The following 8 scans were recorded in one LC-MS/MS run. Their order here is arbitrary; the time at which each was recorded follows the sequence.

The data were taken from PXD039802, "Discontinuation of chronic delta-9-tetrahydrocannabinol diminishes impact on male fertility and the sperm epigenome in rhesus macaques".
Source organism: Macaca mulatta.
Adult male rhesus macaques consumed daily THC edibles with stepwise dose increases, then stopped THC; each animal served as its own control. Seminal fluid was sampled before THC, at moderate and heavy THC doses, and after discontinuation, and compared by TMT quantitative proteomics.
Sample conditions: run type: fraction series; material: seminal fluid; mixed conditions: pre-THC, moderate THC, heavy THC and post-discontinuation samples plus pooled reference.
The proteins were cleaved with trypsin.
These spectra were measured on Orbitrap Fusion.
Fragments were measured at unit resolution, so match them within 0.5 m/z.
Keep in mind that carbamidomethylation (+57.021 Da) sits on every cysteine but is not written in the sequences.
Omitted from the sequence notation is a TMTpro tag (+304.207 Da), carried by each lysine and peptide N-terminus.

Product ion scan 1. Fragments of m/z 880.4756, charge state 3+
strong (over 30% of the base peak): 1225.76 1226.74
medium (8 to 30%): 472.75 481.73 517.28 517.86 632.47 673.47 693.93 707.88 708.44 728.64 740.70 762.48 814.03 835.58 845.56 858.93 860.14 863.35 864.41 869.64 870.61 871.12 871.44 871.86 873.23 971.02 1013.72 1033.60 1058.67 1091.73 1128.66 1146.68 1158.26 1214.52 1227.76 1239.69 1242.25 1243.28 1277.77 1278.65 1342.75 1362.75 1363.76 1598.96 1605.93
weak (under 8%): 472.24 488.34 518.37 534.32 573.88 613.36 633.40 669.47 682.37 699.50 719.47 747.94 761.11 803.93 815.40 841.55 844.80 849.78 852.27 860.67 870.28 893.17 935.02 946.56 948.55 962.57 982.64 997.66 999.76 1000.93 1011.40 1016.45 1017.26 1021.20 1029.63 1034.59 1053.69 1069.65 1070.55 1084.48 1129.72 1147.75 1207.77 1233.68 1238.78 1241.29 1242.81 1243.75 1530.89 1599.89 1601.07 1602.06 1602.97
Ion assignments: 1225.76 (y(12)), 1226.74 (y(12) M+1), 517.28 (b(2)-NH3), 1277.77 (b(9)), 707.88 (b(10)++), 1146.68 (b(8)), 1278.65 (b(9) M+1), 762.48 (b(4)), 1033.60 (b(7)), 1013.72 (y(10)), 845.56 (b(5)-H2O), 1362.75 (y(13)), 863.35 (b(5)), 814.03 (b(12)++), 869.64 (y(8)), 971.02 (b(16)++), 1128.66 (y(11)), 1147.75 (b(8) M+1), 962.57 (b(6)), 534.32 (b(2)), 1207.77 (y(12)-H2O), 803.93 (y(15)++), 613.36 (y(12)++), 699.50 (y(6)), 1053.69 (y(20)++), 1034.59 (b(7) M+1)
Likeliest peptide: NDLDTVALMHPDGSAVVVVLNR, probability 99%
Retention time: 96.9 min

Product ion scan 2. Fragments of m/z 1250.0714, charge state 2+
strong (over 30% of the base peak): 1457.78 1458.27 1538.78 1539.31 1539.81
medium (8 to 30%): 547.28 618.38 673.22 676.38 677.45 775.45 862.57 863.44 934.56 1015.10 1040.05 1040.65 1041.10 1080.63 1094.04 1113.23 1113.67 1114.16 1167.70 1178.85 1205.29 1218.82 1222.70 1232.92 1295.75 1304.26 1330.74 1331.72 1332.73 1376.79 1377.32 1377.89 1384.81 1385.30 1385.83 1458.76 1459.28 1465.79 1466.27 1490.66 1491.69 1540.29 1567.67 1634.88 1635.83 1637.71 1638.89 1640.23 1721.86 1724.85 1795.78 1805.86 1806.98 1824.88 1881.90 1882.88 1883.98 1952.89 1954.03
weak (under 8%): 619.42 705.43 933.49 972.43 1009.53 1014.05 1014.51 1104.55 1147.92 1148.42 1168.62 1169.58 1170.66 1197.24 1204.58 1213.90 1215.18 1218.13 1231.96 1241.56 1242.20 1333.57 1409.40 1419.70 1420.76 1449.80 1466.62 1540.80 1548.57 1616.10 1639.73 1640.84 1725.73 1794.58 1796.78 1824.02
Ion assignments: 1538.78 (a(11)), 676.38 (y(6)), 1881.90 (y(17)), 1882.88 (y(17) M+1), 1805.86 (b(14)-H2O), 862.57 (y(8)), 1635.83 (y(15) M+1), 618.38 (b(3)), 1167.70 (y(11)), 1634.88 (y(15)), 1724.85 (b(13)), 1806.98 (b(14)-H2O M+1), 1637.71 (b(12)), 1332.73 (b(9)), 1952.89 (y(18)), 775.45 (y(7)), 1080.63 (y(10)), 863.44 (y(8) M+1), 1638.89 (b(12) M+1), 1824.88 (b(14) M+1), 1330.74 (y(12)), 1490.66 (y(13)), 1491.69 (y(13) M+1), 1954.03 (y(18) M+1), 547.28 (b(2)), 705.43 (b(4)), 1824.02 (b(14)), 1725.73 (b(13) M+1), 1419.70 (b(10)), 1420.76 (b(10) M+1), 1169.58 (b(8)), 933.49 (y(9)), 1333.57 (b(9) M+1), 1168.62 (y(11) M+1), 619.42 (y(5)), 1009.53 (b(7))
Likeliest peptide: NQASCGSCYSFASVGMLEAR, probability 99%
Retention time: 85.3 min

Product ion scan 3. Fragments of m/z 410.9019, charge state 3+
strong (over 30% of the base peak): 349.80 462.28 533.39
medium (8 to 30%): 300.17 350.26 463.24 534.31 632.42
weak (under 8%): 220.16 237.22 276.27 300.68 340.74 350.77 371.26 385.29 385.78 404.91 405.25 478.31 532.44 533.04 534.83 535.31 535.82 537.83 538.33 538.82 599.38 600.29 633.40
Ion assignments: 533.39 (b(2)), 349.80 (y(5)++), 462.28 (y(3)), 534.31 (b(2) M+1), 632.42 (b(3)), 300.17 (y(4)++), 463.24 (y(3) M+1), 385.29 (b(4)++), 599.38 (y(4)), 633.40 (b(3) M+1), 276.27 (y(2)), 600.29 (y(4) M+1)
Likeliest peptide: IDVHWTR, probability 95%
Retention time: 56.5 min

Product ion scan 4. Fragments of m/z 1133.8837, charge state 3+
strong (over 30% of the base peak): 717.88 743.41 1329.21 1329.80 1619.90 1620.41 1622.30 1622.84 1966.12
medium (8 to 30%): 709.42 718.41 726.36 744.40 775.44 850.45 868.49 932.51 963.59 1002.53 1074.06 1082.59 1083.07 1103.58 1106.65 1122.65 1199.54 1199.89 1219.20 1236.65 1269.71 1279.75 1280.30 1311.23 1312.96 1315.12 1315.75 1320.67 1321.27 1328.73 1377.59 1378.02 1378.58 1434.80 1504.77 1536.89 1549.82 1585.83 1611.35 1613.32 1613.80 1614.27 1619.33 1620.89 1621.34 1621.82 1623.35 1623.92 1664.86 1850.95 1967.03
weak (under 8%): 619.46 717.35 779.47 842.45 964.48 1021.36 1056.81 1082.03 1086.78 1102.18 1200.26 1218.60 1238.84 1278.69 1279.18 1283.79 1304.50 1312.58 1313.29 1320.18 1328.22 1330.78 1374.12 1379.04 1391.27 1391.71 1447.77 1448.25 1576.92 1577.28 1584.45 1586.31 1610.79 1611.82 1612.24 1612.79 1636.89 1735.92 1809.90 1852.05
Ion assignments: 743.41 (y(6)), 1329.21 (b(18)++), 717.88 (y(9)++), 1966.12 (b(15)), 1082.59 (y(16)++), 1279.75 (b(17)++), 963.59 (b(6)), 744.40 (y(6) M+1), 1613.32 (b(23)++), 1199.54 (b(16)++), 1219.20 (y(18)++), 1536.89 (b(11)), 726.36 (y(6)-NH3), 1236.65 (b(8)), 1850.95 (b(14)), 850.45 (b(5)), 1434.80 (y(9) or b(20)++), 1377.59 (b(19)++), 1967.03 (b(15) M+1), 1106.65 (b(7)-NH3), 775.44 (y(10)++), 1664.86 (b(12)), 1504.77 (y(23)++), 868.49 (y(12)++), 932.51 (y(13)++), 1002.53 (y(8)), 1549.82 (y(10)), 1311.23 (y(20)++), 619.46 (b(3)), 842.45 (y(7)), 1447.77 (y(22)++), 779.47 (b(4)), 964.48 (b(6) M+1), 1735.92 (y(12)), 1320.18 (b(18)-H2O++), 1391.27 (y(21)++), 1852.05 (b(14) M+1)
Likeliest peptide: SNLCALCIGNEQGEDKCVPNNNER, probability 99%
Retention time: 68.2 min

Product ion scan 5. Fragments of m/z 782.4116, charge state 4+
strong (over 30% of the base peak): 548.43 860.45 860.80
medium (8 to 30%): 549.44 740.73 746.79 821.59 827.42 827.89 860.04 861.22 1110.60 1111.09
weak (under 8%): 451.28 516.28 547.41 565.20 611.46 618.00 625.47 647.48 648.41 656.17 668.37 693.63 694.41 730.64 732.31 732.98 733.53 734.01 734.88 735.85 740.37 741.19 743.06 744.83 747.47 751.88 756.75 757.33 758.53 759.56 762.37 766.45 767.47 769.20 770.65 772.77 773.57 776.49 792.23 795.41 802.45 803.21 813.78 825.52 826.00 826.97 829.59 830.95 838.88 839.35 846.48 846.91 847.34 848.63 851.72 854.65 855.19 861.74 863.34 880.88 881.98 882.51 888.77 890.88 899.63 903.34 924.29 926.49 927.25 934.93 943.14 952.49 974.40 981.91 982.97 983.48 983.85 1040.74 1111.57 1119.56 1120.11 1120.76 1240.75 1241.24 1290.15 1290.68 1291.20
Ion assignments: 548.43 (y(2)), 746.79 (b(7)++), 549.44 (y(2) M+1), 1110.60 (b(14)-H2O++), 647.48 (y(3)), 451.28 (y(1)), 648.41 (y(3) M+1)
Likeliest peptide: KCSYTEDAQCIDGTIEVPK, probability 99%
Retention time: 78.2 min

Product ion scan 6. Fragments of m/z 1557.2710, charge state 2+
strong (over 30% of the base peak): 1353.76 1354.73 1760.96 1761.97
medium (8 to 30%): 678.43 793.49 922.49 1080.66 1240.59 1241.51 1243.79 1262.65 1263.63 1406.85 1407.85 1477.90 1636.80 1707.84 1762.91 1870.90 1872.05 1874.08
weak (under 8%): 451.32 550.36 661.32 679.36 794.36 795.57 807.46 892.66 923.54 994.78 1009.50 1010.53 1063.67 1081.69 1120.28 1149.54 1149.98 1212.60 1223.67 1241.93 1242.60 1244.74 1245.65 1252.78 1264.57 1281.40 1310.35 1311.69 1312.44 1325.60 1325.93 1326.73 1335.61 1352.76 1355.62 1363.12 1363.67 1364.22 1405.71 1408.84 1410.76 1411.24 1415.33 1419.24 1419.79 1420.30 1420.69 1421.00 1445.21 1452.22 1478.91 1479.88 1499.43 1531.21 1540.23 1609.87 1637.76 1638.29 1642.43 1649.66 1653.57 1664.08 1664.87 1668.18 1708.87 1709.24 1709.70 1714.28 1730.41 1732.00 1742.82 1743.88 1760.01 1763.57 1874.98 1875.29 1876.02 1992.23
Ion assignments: 1760.96 (y(12)), 1353.76 (b(11)), 1761.97 (y(12) M+1), 1354.73 (b(11) M+1), 1240.59 (b(10)), 1080.66 (y(7) or b(9)), 1406.85 (y(9)), 922.49 (b(7)), 1707.84 (b(14)), 678.43 (b(5) or y(3)), 1407.85 (y(9) M+1), 1241.51 (b(10) M+1), 1870.90 (b(15)), 1243.79 (y(8)), 1477.90 (y(10)), 1874.08 (y(13)), 1636.80 (b(13)), 1872.05 (b(15) M+1), 793.49 (y(4)), 1478.91 (y(10) M+1), 1244.74 (y(8) M+1), 1708.87 (b(14) M+1), 923.54 (b(7) M+1), 1335.61 (b(11)-H2O), 1009.50 (b(8)), 1212.60 (a(10)), 892.66 (y(5)), 794.36 (y(4) M+1), 807.46 (b(6)), 1637.76 (b(13) M+1), 1874.98 (y(13) M+1), 451.32 (y(1)), 1063.67 (y(7)-NH3), 1010.53 (b(8) M+1), 550.36 (y(2))
Likeliest peptide: SGAGTEDSACIPWAYYSTVDQVK, probability 99%
Retention time: 99.5 min

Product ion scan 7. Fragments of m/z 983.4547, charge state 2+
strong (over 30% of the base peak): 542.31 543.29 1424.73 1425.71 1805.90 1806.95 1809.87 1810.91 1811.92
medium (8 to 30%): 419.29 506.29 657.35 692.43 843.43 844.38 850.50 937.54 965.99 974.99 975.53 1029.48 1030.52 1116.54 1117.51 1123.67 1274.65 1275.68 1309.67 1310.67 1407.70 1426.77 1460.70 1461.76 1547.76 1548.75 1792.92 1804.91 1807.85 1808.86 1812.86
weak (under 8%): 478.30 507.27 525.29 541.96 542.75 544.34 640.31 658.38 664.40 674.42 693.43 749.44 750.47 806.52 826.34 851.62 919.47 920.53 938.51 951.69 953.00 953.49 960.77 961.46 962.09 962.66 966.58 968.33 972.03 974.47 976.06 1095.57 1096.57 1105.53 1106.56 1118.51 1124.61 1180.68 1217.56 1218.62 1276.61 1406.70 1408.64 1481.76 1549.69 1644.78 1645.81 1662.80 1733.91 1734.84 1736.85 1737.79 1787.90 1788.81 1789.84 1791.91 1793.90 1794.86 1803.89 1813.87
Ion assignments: 542.31 (y(4)), 1424.73 (b(10)), 1425.71 (b(10) M+1), 1274.65 (y(11)), 1275.68 (y(11) M+1), 657.35 (y(5)), 1309.67 (b(9)), 843.43 (y(7)), 850.50 (b(5)), 937.54 (b(6)), 692.43 (b(3)), 1310.67 (b(9) M+1), 1547.76 (y(13)), 844.38 (y(7) M+1), 1029.48 (y(8)), 1116.54 (y(9)), 419.29 (b(1)), 1460.70 (y(12)), 1123.67 (b(7)), 1407.70 (b(10)-NH3), 506.29 (b(2)), 1105.53 (b(7)-H2O), 749.44 (b(4)), 658.38 (y(5) M+1), 974.47 (precursor-H2O++), 919.47 (b(6)-H2O), 664.40 (a(3)), 1124.61 (b(7) M+1), 1791.91 (b(13)), 1217.56 (y(10)), 1218.62 (y(10) M+1), 938.51 (b(6) M+1), 1644.78 (b(12)), 851.62 (b(5) M+1), 674.42 (b(3)-H2O), 1408.64 (b(10)-NH3 M+1), 693.43 (b(3) M+1), 1180.68 (b(8)), 1406.70 (b(10)-H2O), 750.47 (b(4) M+1), 525.29 (y(4)-NH3), 1095.57 (a(7)), 478.30 (a(2)), 1481.76 (b(11)), 826.34 (y(7)-NH3), 640.31 (y(5)-NH3)
Likeliest peptide: NSWGTSWGEDGYFR, probability 99%
Retention time: 88.4 min

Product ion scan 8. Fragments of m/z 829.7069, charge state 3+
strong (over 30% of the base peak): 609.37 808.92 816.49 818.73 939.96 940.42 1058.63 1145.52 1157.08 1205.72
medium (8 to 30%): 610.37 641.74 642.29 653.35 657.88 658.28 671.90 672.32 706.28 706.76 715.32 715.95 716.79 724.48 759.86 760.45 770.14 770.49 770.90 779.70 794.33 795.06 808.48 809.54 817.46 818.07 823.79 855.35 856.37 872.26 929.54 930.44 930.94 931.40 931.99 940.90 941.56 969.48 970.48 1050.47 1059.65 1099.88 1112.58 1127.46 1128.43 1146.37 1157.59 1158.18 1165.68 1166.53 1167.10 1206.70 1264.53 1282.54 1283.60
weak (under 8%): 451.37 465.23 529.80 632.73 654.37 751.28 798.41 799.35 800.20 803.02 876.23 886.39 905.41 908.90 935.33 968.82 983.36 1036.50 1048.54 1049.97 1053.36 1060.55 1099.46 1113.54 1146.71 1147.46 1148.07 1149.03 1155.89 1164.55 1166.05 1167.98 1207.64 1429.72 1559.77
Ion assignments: 609.37 (y(5)), 1058.63 (b(6)), 939.96 (b(12)++), 816.49 (b(4)), 1205.72 (b(7)), 808.92 (b(10)++), 1157.08 (b(16)++), 1145.52 (y(9)), 1059.65 (b(6) M+1), 610.37 (y(5) M+1), 653.35 (b(3)), 671.90 (b(8)++), 715.32 (y(11)++), 1206.70 (b(7) M+1), 1282.54 (y(10)), 930.94 (b(12)-H2O++), 929.54 (b(5)), 1127.46 (y(9)-H2O), 641.74 (y(10)++), 817.46 (b(4) M+1), 823.79 (precursor-H2O+++), 930.44 (b(5) M+1), 724.48 (y(6)), 1264.53 (y(10)-H2O), 1099.88 (b(15)++), 1283.60 (y(10) M+1), 1128.43 (y(9)-H2O M+1), 1146.37 (y(9) M+1), 654.37 (b(3) M+1), 908.90 (y(14)-H2O++), 798.41 (b(4)-H2O), 1148.07 (b(16)-H2O++), 1049.97 (b(14)++), 1429.72 (y(11)), 1048.54 (y(16)++)
Likeliest peptide: SFNYIEFHCNM[+15.9949]DGYVDR, probability 99%
Retention time: 85.5 min